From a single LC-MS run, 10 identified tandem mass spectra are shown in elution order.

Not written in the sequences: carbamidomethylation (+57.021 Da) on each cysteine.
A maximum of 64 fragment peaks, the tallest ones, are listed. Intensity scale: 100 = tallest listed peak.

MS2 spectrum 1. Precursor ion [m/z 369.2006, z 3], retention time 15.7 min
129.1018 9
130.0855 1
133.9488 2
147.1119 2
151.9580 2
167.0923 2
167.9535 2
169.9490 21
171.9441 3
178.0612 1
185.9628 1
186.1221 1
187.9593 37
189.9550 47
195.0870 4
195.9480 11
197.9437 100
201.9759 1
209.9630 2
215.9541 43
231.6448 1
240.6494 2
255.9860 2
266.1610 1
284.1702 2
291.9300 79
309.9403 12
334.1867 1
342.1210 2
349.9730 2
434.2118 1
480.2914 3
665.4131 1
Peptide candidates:
1. GHM[+15.9949]VGKPVHK - 0.90
Theoretical neutral mass: 1104.5862 Da | Cleavages seen: 6 of 9 | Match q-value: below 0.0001 | Residues the ladder does not order: G1-H2, G5-K6, P7-V8
Ions assigned: 129.1018 is y1-H2O | 130.0855 is y1-NH3 | 147.1119 is y1 | 167.0923 is a2 | 195.0870 is b2 | 240.6494 is y4++ | 266.1610 is y2-H2O | 284.1702 is y2 | 342.1210 is b3 | 434.2118 is b5-CH4SO | 480.2914 is y4 | 665.4131 is y6

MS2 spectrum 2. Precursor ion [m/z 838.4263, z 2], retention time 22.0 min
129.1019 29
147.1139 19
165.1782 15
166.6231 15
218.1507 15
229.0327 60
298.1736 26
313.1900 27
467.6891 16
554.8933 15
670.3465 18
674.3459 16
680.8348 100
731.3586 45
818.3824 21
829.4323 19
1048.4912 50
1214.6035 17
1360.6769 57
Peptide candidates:
1. LTTPSKTEGSAGQAEAK - 0.90
Theoretical neutral mass: 1674.8424 Da | Cleavages seen: 6 of 16 | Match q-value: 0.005 | Residues the ladder does not order: L1-T2, P4-K6, T7-S10, A11-E15
Ions assigned: 129.1019 is y1-H2O | 147.1139 is y1 | 218.1507 is y2 | 298.1736 is b3-H2O | 313.1900 is internal PSK | 674.3459 is y7 | 680.8348 is y14++ | 731.3586 is y15++ | 829.4323 is precursor-H2O++ | 1048.4912 is y11 | 1360.6769 is y14

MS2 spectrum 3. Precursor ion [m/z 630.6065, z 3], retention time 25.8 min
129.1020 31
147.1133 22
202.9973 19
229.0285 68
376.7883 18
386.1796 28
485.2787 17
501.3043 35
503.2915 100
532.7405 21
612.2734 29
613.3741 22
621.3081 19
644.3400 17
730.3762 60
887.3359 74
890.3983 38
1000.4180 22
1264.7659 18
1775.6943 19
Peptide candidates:
1. RNDPECDLCGGDPEKK - 0.90
Theoretical neutral mass: 1888.8044 Da | Cleavages seen: 7 of 15 | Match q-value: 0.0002 | Residues the ladder does not order: R1-D3, P4-E5, C6-D7, G10-D12, P13-K15
Ions assigned: 129.1020 is y1-H2O | 147.1133 is y1 | 386.1796 is b3 | 501.3043 is y4 | 612.2734 is b5 | 730.3762 is y7 | 887.3359 is b7 | 890.3983 is y8 | 1000.4180 is b8

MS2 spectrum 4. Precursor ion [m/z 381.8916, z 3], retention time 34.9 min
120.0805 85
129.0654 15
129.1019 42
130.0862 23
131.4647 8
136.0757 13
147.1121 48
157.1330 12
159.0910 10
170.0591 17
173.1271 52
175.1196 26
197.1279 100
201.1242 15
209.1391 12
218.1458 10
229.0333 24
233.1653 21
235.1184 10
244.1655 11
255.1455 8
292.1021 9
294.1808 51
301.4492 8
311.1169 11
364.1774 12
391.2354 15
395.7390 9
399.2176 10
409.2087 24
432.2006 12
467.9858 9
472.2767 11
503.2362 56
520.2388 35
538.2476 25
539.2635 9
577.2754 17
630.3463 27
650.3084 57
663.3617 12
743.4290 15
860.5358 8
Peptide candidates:
1. SLTVLPKEEK - 0.90
Theoretical neutral mass: 1142.6547 Da | Cleavages seen: 4 of 9 | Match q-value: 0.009 | Residues the ladder does not order: S1-L2, T3-V4, P6-E9
Ions assigned: 129.1019 is y1-H2O | 130.0862 is y1-NH3 | 147.1121 is y1 | 173.1271 is a2 | 201.1242 is b2 | 472.2767 is y8++ | 630.3463 is y5 | 743.4290 is y6

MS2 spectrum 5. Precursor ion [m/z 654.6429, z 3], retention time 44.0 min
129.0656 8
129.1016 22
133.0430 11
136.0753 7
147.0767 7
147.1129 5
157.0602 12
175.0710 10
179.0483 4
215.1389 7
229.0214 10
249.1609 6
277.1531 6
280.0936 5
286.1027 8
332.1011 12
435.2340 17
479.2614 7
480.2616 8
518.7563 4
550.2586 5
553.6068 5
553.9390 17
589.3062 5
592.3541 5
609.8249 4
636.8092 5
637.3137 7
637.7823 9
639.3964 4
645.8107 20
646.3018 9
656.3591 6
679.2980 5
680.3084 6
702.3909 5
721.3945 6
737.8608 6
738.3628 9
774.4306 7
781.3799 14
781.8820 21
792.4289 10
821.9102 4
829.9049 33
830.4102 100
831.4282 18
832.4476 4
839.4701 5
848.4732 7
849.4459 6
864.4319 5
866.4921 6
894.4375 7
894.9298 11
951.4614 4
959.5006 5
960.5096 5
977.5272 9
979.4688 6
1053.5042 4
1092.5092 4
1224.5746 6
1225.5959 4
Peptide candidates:
1. SSEPSQERPTALEDYPR - 0.90
Theoretical neutral mass: 1960.9126 Da | Cleavages seen: 7 of 16 | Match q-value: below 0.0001 | Residues the ladder does not order: Q6-L12, Y15-R17
Ions assigned: 136.0753 is imm. Y | 147.0767 is a2 | 157.0602 is b2-H2O | 175.0710 is b2 | 286.1027 is b3-H2O | 435.2340 is y3 | 550.2586 is y4 | 553.6068 is y14+++ | 679.2980 is y5 | 737.8608 is y12++ | 738.3628 is y12++ isotope | 781.3799 is y13++ | 781.8820 is y13++ isotope | 829.9049 is y14++ | 894.4375 is y15++

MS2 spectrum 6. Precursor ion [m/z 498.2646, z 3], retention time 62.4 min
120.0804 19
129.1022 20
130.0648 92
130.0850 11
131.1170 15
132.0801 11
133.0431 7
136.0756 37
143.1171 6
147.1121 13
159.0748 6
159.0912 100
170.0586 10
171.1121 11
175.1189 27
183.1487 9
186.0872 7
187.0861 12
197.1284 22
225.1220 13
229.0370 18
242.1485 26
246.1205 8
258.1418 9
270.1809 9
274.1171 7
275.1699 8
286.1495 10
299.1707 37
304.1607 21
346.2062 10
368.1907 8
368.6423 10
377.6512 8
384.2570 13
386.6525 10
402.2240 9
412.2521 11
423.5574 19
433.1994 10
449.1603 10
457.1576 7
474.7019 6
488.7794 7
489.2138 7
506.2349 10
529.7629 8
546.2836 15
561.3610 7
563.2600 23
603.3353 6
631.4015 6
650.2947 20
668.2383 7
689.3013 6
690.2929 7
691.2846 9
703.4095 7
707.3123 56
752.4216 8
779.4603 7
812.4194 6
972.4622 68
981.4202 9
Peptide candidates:
1. [-17.0265]-QLPIM[+15.9949]VVGEHKDK - 0.90
Theoretical neutral mass: 1491.7756 Da | Cleavages seen: 4 of 12 | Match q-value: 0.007 | Residues the ladder does not order: Q1-L2, P3-I4, M5-V6, V7-D12
Ions assigned: 129.1022 is y1-H2O | 130.0850 is y1-NH3 | 147.1121 is y1 | 197.1284 is a2 | 225.1220 is b2 | 304.1607 is b3-H2O | 423.5574 is y11+++ | 529.7629 is y9++ | 812.4194 is y7
Another precursor seems to contribute: LQGIVSWGSGCAQK (3+), giving 242.1485 is b2 | 275.1699 is y2 | 299.1707 is b3 | 346.2062 is y3 | 412.2521 is b4 | 563.2600 is y5 | 650.2947 is y6 | 707.3123 is y7

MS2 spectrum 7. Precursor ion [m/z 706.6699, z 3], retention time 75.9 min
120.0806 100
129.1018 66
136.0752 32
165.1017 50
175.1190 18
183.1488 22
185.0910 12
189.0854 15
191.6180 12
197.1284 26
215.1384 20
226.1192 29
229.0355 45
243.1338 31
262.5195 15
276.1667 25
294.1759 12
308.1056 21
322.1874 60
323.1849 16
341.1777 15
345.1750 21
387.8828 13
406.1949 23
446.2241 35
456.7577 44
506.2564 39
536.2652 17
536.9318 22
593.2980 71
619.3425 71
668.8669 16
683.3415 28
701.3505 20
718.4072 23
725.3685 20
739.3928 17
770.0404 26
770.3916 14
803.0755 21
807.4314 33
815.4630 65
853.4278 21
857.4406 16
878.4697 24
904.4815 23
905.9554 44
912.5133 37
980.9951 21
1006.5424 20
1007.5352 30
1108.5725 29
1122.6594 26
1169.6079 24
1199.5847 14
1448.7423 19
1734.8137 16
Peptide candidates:
1. FCGGTFPDKTEATIGVDFR - 0.99
Theoretical neutral mass: 2116.9888 Da | Cleavages seen: 9 of 18 | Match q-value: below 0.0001 | Residues the ladder does not order: F1-C2, G3-F6, P7-K9, T13-I14, G15-D17
Ions assigned: 120.0806 is imm. F | 175.1190 is y1 | 308.1056 is b2 | 322.1874 is y2 | 345.1750 is internal DKT | 593.2980 is y5 | 807.4314 is y7 | 878.4697 is y8 | 905.9554 is y17++ | 1007.5352 is y9 | 1108.5725 is y10 | 1448.7423 is y13

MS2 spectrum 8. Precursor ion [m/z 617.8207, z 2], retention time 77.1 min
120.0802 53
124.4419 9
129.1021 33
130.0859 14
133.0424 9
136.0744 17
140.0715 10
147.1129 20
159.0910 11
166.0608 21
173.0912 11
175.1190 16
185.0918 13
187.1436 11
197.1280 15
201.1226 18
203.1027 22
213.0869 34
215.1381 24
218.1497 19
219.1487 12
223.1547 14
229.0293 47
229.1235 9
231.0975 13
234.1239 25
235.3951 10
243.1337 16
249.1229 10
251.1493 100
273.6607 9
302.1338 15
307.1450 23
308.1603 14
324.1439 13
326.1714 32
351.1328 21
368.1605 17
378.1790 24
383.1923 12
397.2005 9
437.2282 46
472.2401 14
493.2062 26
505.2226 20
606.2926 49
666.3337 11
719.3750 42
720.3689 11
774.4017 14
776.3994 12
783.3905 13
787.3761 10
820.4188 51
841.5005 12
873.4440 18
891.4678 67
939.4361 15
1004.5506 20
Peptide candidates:
1. ETLATLLDACK - 0.99
Theoretical neutral mass: 1233.6275 Da | Cleavages seen: 9 of 10 | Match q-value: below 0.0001 | Residues the ladder does not order: E1-T2
Ions assigned: 129.1021 is y1-H2O | 130.0859 is y1-NH3 | 133.0424 is imm. C(cam) | 147.1129 is y1 | 173.0912 is internal AT | 187.1436 is internal TL-CO | 197.1280 is internal TL-H2O | 203.1027 is a2 | 213.0869 is b2-H2O | 215.1381 is internal TL | 231.0975 is b2 | 307.1450 is y2 | 326.1714 is b3-H2O | 378.1790 is y3 | 397.2005 is b4-H2O | 437.2282 is y8-H2O++ | 493.2062 is y4 | 606.2926 is y5 | 719.3750 is y6 | 820.4188 is y7 | 873.4440 is y8-H2O | 891.4678 is y8 | 1004.5506 is y9

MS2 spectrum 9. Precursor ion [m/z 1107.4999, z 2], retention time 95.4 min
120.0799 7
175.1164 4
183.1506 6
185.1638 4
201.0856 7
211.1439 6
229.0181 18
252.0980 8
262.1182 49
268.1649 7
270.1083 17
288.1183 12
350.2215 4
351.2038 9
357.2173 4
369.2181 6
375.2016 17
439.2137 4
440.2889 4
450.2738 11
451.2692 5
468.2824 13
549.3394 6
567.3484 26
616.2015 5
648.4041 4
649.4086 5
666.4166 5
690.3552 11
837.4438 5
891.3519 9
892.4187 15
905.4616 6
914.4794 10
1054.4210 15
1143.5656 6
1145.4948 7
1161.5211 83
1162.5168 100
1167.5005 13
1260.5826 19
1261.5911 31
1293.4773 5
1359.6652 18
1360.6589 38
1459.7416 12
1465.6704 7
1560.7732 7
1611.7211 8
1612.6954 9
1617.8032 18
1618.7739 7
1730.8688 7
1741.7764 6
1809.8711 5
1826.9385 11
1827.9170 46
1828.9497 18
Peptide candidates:
1. FNIVEEDTVLYCYEYEK - 0.90
Theoretical neutral mass: 2212.9875 Da | Cleavages seen: 6 of 16 | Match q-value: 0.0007 | Residues the ladder does not order: F1-N2, V4-V9, C12-E14, Y15-K17
Ions assigned: 120.0799 is imm. F | 262.1182 is b2 | 375.2016 is b3 | 439.2137 is y3 | 891.3519 is y6 | 1054.4210 is y7 | 1167.5005 is y8 | 1465.6704 is b12-H2O
Another precursor seems to contribute: EASVPLGTVVVPGDSDLELCR (2+), giving 201.0856 is b2 | 288.1183 is b3 | 690.3552 is y5 | 892.4187 is y7 | 1161.5211 is y10 | 1260.5826 is y11 | 1826.9385 is y17

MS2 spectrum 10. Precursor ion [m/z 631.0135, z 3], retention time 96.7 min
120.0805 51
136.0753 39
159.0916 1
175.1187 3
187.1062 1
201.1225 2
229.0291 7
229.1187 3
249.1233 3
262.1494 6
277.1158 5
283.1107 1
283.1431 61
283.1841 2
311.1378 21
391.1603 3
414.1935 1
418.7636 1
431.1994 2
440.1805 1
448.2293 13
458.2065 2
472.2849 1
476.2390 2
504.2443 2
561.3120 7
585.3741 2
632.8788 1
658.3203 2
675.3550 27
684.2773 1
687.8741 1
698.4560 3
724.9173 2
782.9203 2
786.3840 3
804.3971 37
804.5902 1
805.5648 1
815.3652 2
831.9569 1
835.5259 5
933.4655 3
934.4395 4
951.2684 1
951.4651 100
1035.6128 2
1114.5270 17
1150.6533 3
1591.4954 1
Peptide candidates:
1. LDVDGQIDSIHLLLSPR - 0.90
Theoretical neutral mass: 1890.0211 Da | Cleavages seen: 9 of 16 | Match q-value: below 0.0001 | Residues the ladder does not order: L1-D2, V3-D4, G5-I7, S9-I10, L14-P16
Ions assigned: 175.1187 is y1 | 201.1225 is a2 | 229.1187 is b2 | 472.2849 is y4 | 585.3741 is y5 | 698.4560 is y6 | 724.9173 is y13++ | 831.9569 is y15++ | 835.5259 is y7 | 1035.6128 is y9 | 1150.6533 is y10
Another precursor seems to contribute: FYFENLWSR (2+), giving 262.1494 is y2 | 311.1378 is b2 | 448.2293 is y3 | 458.2065 is b3 | 561.3120 is y4 | 675.3550 is y5 | 804.3971 is y6 | 951.4651 is y7 | 1114.5270 is y8

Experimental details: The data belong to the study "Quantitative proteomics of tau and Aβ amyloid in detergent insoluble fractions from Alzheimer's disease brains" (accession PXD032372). The origin of the sample is Homo sapiens. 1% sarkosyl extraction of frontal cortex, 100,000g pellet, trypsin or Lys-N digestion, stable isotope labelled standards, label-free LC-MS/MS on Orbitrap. Sample details: material: frontal cortex; clinical group: Alzheimer's disease. Digest: trypsin. MS/MS on Orbitrap Eclipse, fragmentation by HCD.